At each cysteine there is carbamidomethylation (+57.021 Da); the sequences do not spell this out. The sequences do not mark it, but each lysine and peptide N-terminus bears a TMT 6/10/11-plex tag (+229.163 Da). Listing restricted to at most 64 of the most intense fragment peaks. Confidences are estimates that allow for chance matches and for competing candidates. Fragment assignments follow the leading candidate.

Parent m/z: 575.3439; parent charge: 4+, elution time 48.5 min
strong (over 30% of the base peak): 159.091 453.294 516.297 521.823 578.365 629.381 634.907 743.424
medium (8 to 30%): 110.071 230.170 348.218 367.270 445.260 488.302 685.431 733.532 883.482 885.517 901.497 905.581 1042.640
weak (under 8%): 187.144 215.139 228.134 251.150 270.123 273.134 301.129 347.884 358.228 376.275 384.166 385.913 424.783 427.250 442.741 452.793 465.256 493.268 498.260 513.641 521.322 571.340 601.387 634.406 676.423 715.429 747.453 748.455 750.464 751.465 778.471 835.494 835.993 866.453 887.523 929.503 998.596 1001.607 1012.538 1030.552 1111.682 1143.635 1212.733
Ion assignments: 376.275 (y1) | 733.532 (y2) | 367.270 (y2^2+) | 424.783 (y3^2+) | 905.581 (y4) | 453.294 (y4^2+) | 1042.640 (y5) | 521.823 (y5^2+) | 348.218 (y5^3+) | 578.365 (y6^2+) | 385.913 (y6^3+) | 634.907 (y7^2+) | 685.431 (y8^2+) | 778.471 (y9^2+) | 835.494 (y10^2+) | 358.228 (b2) | 445.260 (b3) | 516.297 (b4) | 629.381 (b5) | 743.424 (b6) | 929.503 (b7) | 1030.552 (b8) | 1143.635 (b9) | 676.423 (y8-H2O^2+) | 427.250 (b3-H2O) | 1012.538 (b8-H2O) | 488.302 (a4) | 601.387 (a5) | 715.429 (a6) | 187.144 (internal-TL-CO) | 215.139 (internal-TL) | 228.134 (internal-IN) | 251.150 (internal-IH) | 273.134 (internal-NW-CO) | 301.129 (internal-NW) | 110.071 (immonium H) | 159.091 (immonium W) | 230.170 (tag ion) | 835.993 (y10^2+ isotope)
Peptide: GASAINWTLIHGDKK 0.99
Mods: only the fixed ones; Molecular formula: C96[13C]12H175N24[15N]3O27; Monoisotopic mass: 2297.3464 Da; Precursor mass error: +0.0 ppm; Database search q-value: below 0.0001; From protein: Cytosolic 10-formyltetrahydrofolate dehydrogenase (Aldh1l1, Q8R0Y6); Residues: 115-129; Species: Mus musculus; Residues whose order the peaks leave open: G1-A2

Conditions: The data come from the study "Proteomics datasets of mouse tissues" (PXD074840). The sample analysed here came from Mus musculus. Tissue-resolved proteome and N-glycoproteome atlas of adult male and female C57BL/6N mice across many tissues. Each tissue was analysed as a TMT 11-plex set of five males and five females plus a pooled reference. Digestion was done with trypsin. The fragmentation method was HCD, and the measurements were made on Orbitrap Exploris 240.